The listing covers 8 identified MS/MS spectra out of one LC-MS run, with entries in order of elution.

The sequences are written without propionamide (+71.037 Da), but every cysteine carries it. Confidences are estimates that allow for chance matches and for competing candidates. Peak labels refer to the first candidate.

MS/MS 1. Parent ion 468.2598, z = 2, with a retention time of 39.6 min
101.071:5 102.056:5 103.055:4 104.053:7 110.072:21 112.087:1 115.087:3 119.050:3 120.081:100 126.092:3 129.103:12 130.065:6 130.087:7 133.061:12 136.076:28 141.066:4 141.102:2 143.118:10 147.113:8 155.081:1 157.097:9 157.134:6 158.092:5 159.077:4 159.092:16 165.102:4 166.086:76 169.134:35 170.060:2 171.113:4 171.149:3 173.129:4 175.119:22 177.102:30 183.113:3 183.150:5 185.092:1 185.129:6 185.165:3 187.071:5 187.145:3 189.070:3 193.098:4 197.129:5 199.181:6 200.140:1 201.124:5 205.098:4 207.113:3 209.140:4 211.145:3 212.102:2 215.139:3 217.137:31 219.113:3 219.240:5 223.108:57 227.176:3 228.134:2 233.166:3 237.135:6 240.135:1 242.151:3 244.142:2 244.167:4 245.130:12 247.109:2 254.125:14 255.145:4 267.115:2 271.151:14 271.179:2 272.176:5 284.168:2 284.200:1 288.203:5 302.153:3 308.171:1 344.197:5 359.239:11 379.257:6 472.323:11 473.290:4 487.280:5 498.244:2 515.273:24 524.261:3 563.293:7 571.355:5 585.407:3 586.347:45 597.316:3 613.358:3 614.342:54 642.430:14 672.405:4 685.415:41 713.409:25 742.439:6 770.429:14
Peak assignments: y1 (166.09) | y2 (223.11) | b2 (271.15) | b4 (515.27) | b5 (614.34) | b6 (713.41) | b7 (770.43) | y2-H2O (205.10) | b2-NH3 (254.13) | b4-NH3 (498.24) | b5-NH3 (597.32) | a4 (487.28) | a5 (586.35) | a6 (685.42) | a7 (742.44) | internal-PFV (344.20) | Imm-R-NH3 (112.09) | Imm-F (120.08)
Call: NRPFVVGF, secure, 98%
Stretches of unproven order: N1-R2, P3-F4

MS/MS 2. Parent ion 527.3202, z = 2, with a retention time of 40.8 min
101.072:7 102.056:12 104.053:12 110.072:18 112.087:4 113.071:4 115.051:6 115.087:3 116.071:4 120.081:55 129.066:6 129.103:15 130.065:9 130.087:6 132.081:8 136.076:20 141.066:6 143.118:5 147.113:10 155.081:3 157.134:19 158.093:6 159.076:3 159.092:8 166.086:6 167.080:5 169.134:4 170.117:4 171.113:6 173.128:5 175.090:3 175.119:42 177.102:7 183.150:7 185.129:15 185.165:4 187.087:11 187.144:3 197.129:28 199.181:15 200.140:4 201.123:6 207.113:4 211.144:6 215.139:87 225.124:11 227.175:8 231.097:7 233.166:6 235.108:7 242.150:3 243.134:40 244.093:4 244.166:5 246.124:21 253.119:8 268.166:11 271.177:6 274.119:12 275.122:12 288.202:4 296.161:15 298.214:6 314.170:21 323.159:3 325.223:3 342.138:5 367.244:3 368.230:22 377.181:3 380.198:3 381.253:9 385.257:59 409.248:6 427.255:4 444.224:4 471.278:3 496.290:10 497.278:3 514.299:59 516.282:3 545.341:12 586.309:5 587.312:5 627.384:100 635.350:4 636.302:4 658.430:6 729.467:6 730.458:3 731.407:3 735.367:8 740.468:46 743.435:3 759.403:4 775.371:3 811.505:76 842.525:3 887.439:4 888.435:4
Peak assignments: y1 (175.12) | y2 (288.20) | y3 (385.26) | y4 (514.30) | y5 (627.38) | y6 (740.47) | y7 (811.51) | b2 (243.13) | b3 (314.17) | b4 (427.26) | y1-NH3 (158.09) | y2-NH3 (271.18) | y3-H2O (367.24) | y3-NH3 (368.23) | y4-H2O (496.29) | b2-H2O (225.12) | b3-H2O (296.16) | b4-H2O (409.25) | a1 (102.06) | a2 (215.14) | internal-LA-CO (157.13) | internal-PL-CO (183.15) | internal-LA (185.13) | internal-LI-CO (199.18) | internal-PL (211.14) | internal-LI (227.18) | internal-LAL (298.21) | Imm-R-NH3 (112.09)
Call: ELALIEPLR, secure, 99%
Stretches of unproven order: E1-L2

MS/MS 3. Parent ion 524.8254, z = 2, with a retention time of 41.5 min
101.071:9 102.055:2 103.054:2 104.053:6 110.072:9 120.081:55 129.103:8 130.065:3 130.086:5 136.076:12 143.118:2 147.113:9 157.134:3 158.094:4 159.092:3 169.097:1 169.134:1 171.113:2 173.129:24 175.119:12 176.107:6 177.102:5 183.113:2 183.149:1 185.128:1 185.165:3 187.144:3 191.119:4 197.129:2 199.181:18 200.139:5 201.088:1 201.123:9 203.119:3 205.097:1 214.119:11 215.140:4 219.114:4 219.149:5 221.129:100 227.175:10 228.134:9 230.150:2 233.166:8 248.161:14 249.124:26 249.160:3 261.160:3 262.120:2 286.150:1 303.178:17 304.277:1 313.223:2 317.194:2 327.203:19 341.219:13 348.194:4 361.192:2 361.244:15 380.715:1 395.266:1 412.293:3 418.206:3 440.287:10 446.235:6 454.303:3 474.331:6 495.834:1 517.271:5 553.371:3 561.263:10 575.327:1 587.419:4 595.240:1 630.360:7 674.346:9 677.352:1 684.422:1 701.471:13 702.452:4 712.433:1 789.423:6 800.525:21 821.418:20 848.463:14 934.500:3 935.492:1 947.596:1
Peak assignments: y1 (147.11) | y2 (248.16) | y3 (361.24) | y4 (474.33) | y5 (587.42) | y7 (800.53) | y8 (947.60) | b2 (249.12) | b3 (348.19) | b5 (575.33) | y1-H2O (129.10) | y1-NH3 (130.09) | y2-H2O (230.15) | y6-NH3 (684.42) | a2 (221.13) | internal-VNL (327.20) | internal-NLI (341.22) | internal-VNLI (440.29) | internal-NLII (454.30) | Imm-F (120.08)
Call: TFVNLIITK, secure, 99%
Stretches of unproven order: none
Probably co-isolated: SIFALVDQR [z=2] - y1 (175.12) | b2 (201.12) | y2 (303.18) | y3 (418.21) | y4 (517.27) | y5 (630.36) | y7 (848.46)

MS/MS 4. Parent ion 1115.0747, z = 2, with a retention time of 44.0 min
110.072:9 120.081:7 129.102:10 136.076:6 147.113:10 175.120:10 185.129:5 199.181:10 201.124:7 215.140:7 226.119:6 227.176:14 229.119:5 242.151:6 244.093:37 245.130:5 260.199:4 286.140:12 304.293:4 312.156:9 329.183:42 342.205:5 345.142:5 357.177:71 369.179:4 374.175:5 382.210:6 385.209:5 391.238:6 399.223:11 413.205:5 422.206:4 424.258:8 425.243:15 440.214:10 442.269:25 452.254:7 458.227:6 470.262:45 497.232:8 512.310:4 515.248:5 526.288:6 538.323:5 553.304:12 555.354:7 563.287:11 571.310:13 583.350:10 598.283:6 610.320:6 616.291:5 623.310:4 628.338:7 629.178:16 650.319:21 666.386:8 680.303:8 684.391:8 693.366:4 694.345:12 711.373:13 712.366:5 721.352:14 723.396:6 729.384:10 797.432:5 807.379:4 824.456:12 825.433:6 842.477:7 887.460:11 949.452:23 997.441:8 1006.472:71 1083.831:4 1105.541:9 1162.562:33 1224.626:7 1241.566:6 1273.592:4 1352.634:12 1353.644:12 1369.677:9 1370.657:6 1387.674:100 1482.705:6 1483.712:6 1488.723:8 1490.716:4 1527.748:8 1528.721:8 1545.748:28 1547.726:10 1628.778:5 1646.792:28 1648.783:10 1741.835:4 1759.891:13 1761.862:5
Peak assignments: y1 (147.11) | y2 (260.20) | y3 (391.24) | y5 (563.29) | y6 (650.32) | y7 (721.35) | y9 (949.45) | y10 (1006.47) | y11 (1105.54) | y12 (1162.56) | y14 (1387.67) | y14(2+) (694.35) | y15 (1488.72) | y16 (1545.75) | y17 (1646.79) | y18 (1759.89) | b3 (244.09) | b4 (357.18) | b5 (470.26) | b6 (583.35) | b7 (684.39) | y1-H2O (129.10) | y13-NH3 (1273.59) | y14-H2O (1369.68) | y14-NH3 (1370.66) | y16-H2O (1527.75) | y16-NH3 (1528.72) | y17-H2O (1628.78) | b5-H2O (452.25) | b7-H2O (666.39) | b9-H2O (824.46) | a4 (329.18) | a5 (442.27) | a6 (555.35) | internal-II-CO (199.18) | internal-DI-CO (201.12) | internal-LT (215.14) | internal-PQ (226.12) | internal-II (227.18) | internal-DI (229.12) | internal-GDI (286.14) | internal-DII (342.21) | internal-PQGV (382.21) | internal-GDII (399.22)
Call: AGDIILTGTPQGVGPMASGDMLK, probable, 90%
Stretches of unproven order: A1-D3, P10-Q11, P15-M16, G19-D20

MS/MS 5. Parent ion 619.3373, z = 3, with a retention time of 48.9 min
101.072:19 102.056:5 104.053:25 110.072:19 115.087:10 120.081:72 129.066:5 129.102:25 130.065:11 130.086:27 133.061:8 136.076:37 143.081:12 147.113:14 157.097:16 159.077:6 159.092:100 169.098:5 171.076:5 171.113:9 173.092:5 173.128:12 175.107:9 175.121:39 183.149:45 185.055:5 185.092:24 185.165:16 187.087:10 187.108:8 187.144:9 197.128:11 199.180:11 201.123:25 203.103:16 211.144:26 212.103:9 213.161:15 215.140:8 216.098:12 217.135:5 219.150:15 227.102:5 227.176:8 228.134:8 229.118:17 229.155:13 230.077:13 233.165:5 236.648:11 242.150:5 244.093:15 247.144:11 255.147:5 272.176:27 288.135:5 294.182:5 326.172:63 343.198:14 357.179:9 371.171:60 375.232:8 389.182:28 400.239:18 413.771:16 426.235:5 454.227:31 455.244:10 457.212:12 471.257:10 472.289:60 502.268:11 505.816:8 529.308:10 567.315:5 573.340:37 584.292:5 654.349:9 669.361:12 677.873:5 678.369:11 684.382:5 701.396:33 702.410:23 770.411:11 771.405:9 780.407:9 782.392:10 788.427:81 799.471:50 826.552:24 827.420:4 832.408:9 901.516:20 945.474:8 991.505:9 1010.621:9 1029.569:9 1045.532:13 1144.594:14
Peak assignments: y1 (175.12) | y3 (375.23) | y4 (472.29) | y4(2+) (236.65) | y5 (573.34) | y6 (701.40) | y7 (788.43) | y8 (901.52) | y9 (1029.57) | y10 (1144.59) | y12(2+) (677.87) | b2 (203.10) | b3 (389.18) | b4 (502.27) | b7 (827.42) | y4-NH3(2+) (228.13) | y7-H2O (770.41) | y7-NH3 (771.41) | y12-NH3(2+) (669.36) | b2-H2O (185.09) | b3-H2O (371.17) | a2 (175.11) | internal-PLD (326.17) | internal-LDQ (357.18) | internal-PLDQ (454.23) | internal-PLDQL (567.32) | internal-PLDQLS (654.35) | Imm-Q (101.07) | Imm-W (159.09)
Call: TTWIPLDQLSQTPSLR, secure, 99%
Stretches of unproven order: P5-L6, S14-L15

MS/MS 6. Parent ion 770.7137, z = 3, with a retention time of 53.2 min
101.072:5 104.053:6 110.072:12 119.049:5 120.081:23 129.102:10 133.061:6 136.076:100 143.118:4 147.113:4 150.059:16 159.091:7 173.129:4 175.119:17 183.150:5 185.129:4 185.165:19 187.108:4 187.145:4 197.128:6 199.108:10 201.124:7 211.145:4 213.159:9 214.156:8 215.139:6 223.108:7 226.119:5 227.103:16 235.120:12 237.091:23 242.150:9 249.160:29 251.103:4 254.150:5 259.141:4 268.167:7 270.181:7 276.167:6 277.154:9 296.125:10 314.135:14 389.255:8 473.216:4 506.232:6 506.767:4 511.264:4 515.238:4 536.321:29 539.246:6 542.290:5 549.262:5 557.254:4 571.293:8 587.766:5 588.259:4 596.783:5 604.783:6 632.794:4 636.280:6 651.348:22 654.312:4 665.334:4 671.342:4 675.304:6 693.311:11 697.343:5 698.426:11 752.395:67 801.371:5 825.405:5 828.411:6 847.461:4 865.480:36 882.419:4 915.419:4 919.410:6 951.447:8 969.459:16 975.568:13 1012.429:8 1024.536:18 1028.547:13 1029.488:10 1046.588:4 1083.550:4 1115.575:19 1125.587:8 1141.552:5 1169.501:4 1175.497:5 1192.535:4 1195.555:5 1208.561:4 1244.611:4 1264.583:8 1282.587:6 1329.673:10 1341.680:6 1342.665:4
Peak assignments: y1 (175.12) | y2 (276.17) | y3 (389.26) | y4 (536.32) | y5 (651.35) | y6 (752.40) | y7 (865.48) | y8 (1028.55) | y9 (1115.58) | y10 (1244.61) | y11 (1341.68) | y11(2+) (671.34) | b2 (277.15) | b4 (511.26) | b5 (697.34) | b6 (825.41) | b7 (882.42) | b8 (969.46) | b10 (1195.56) | b11 (1282.59) | y7-H2O (847.46) | b2-H2O (259.14) | b8-H2O (951.45) | b11-H2O (1264.58) | b11-H2O(2+) (632.79) | a2 (249.16) | internal-LT-CO (187.15) | internal-LT-H2O (197.13) | internal-PE-CO (199.11) | internal-LT (215.14) | internal-SY-CO (223.11) | internal-PE (227.10) | internal-PH (235.12) | internal-SY (251.10) | internal-SPE-H2O (296.13) | internal-SPE (314.14) | internal-PHWQGS (693.31) | Imm-Q (101.07) | Imm-H (110.07) | Imm-F (120.08) | Imm-Y (136.08) | Imm-W (159.09)
Call: LYPHWQGSPESYLTDFITR, secure, 99%
Stretches of unproven order: L1-Y2, P3-H4

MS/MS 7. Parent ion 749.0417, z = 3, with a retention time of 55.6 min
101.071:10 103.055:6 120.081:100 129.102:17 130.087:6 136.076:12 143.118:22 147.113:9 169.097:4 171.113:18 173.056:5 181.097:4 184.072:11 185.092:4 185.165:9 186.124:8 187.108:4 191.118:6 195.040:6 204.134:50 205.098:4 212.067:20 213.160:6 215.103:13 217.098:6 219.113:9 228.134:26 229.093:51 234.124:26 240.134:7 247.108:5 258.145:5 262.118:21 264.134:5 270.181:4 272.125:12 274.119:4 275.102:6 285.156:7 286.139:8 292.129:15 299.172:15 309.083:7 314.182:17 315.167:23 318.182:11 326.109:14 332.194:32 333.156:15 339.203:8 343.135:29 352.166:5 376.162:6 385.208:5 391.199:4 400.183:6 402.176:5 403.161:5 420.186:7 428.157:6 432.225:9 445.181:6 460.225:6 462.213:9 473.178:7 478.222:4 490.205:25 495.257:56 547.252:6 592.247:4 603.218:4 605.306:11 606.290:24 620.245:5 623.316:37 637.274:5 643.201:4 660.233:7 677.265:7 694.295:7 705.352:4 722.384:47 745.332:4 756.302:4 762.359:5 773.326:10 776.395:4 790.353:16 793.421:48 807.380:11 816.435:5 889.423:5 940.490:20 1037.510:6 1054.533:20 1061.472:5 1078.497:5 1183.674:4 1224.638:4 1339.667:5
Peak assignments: y1 (147.11) | y2 (204.13) | y3 (332.19) | y4 (495.26) | y5 (623.32) | y6 (722.38) | y7 (793.42) | y8 (940.49) | y9 (1054.53) | y11 (1224.64) | y12 (1339.67) | b2 (229.09) | b3 (343.14) | b4 (490.21) | b5 (637.27) | b6 (694.30) | b7 (807.38) | b10 (1078.50) | y1-H2O (129.10) | y1-NH3 (130.09) | y2-H2O (186.12) | y2-NH3 (187.11) | y3-H2O (314.18) | y3-NH3 (315.17) | y5-NH3 (606.29) | y6-NH3 (705.35) | y7-NH3 (776.40) | y9-NH3 (1037.51) | b2-NH3 (212.07) | b3-NH3 (326.11) | b4-NH3 (473.18) | b5-NH3 (620.25) | b6-NH3 (677.27) | b7-NH3 (790.35) | b8-NH3 (889.42) | b10-NH3 (1061.47) | a4 (462.21) | internal-GL-CO (143.12) | internal-GL (171.11) | internal-DG (173.06) | internal-LV-CO (185.17) | internal-FA-CO (191.12) | internal-FG (205.10) | internal-LV (213.16) | internal-VD (215.10) | internal-FA (219.11) | internal-LN (228.13) | internal-NF-CO (234.12) | internal-NF (262.12) | internal-QY-CO (264.13) | internal-GLV (270.18) | internal-VDG (272.13) | internal-GLN (285.16) | internal-DGL (286.14) | internal-QY (292.13) | internal-AVQ (299.17) | internal-FGL (318.18) | internal-NFA (333.16) | internal-FFG (352.17) | internal-NNF (376.16) | internal-GLVD (385.21) | internal-VQY (391.20) | internal-DGLN (400.18) | internal-QYQ (420.19) | internal-GLNF (432.23) | Imm-Q (101.07) | Imm-F (120.08) | Imm-Y (136.08)
Call: NNNFFGLVDGLNFAVQYQGK, secure, 99%
Stretches of unproven order: none

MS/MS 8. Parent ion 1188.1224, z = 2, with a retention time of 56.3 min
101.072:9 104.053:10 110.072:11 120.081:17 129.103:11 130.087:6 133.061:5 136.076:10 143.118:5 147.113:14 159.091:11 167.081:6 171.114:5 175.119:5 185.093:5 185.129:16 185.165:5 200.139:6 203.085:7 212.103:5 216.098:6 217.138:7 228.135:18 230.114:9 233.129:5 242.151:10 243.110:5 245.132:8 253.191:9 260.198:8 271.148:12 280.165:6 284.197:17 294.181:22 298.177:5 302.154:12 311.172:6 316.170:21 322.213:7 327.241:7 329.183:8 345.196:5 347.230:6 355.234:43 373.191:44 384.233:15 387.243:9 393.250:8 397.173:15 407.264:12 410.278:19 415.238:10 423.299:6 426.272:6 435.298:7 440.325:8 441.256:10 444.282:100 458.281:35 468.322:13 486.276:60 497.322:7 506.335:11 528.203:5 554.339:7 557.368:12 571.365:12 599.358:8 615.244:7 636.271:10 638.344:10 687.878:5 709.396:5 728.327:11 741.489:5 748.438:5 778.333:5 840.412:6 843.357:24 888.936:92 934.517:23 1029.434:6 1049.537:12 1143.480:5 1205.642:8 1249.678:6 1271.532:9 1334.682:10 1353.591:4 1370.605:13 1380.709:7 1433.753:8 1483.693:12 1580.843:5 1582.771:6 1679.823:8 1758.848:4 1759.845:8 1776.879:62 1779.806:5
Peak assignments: y1 (147.11) | y2 (294.18) | y3 (407.26) | y4 (506.34) | y6 (748.44) | y7 (934.52) | y8 (1049.54) | y11 (1380.71) | y13 (1582.77) | y14 (1679.82) | y14(2+) (840.41) | y15 (1776.88) | y15(2+) (888.94) | b2 (185.13) | b3 (316.17) | b5 (486.28) | b6 (599.36) | y1-H2O (129.10) | y1-NH3 (130.09) | y15-H2O (1758.85) | y15-NH3 (1759.85) | a5 (458.28) | a6 (571.37) | internal-LGI (284.20) | internal-MLG (302.15) | internal-AMLG (373.19) | internal-PPSD (397.17) | internal-MLGI (415.24) | internal-PPSDMS (615.24) | Imm-Q (101.07) | Imm-M (104.05) | Imm-F (120.08) | Imm-W (159.09)
Call: IAMLGIPPSDMSIDWNQVIFK, probable, 90%
Stretches of unproven order: I1-A2, L4-G5, S9-D10, M11-I13, N16-Q17

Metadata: The digestion used trypsin. Instrument = Q Exactive.